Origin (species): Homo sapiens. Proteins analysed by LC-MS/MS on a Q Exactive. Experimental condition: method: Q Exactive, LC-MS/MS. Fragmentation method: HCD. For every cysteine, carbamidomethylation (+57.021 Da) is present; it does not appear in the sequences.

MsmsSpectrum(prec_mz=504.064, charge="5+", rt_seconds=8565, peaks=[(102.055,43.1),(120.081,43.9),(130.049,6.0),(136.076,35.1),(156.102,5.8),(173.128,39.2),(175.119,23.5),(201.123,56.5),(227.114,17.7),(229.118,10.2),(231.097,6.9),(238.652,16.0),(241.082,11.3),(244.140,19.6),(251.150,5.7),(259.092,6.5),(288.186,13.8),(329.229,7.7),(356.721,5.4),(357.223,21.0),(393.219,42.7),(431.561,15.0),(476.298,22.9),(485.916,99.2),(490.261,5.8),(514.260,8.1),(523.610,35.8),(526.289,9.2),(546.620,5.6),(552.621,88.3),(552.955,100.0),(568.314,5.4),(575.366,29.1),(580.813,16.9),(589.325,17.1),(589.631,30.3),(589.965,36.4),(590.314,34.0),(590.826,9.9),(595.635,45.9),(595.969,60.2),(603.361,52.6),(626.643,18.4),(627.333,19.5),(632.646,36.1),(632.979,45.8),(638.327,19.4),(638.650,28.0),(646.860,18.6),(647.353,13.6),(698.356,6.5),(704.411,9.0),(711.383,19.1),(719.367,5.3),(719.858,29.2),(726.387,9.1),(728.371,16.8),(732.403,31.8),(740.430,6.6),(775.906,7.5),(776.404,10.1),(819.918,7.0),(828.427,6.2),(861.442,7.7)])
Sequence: SRIFVEESIYDEFVRRSVER
Match confidence: 99%
Lower-ranked matches: none close
Modified residues: none
Chemical formula: C111H174N32O35
Share of listed intensity explained: 73%
Cleavages seen: 11 of 19
Measured neutral mass: 2515.284 Da
Order not fixed by the main ion series: S1-R2, F4-V5, E12-R16, S17-E19
Fragment annotation: {"imm E": 102.055, "imm F": 120.081, "imm Y": 136.076, "internal-SI-CO": 173.128, "y1": 175.119, "internal-SI": 201.123, "b2-NH3": 227.114, "internal-VE": 229.118, "internal-EE-CO": 231.097, "internal-EE-H2O": 241.082, "b2": 244.140, "internal-EE": 259.092, "a3": 329.229, "b3": 357.223, "y9+++": 393.219, "y10+++": 431.561, "y11+++": 485.916, "y4": 490.261, "y12+++": 523.610, "y13+++": 552.621, "y13+++ isotope": 552.955, "a5": 575.366, "y9-NH3++": 580.813, "y9++": 589.325, "y14+++": 595.635, "y14+++ isotope": 595.969, "b5": 603.361, "y10-NH3++": 638.327, "y15+++": 638.650, "a6": 704.411, "y11-H2O++": 719.367, "y11-NH3++": 719.858, "y11++": 728.371, "b6": 732.403, "y12-H2O++": 775.906, "y12-NH3++": 776.404, "y13-NH3++": 819.918, "y13++": 828.427, "b7": 861.442}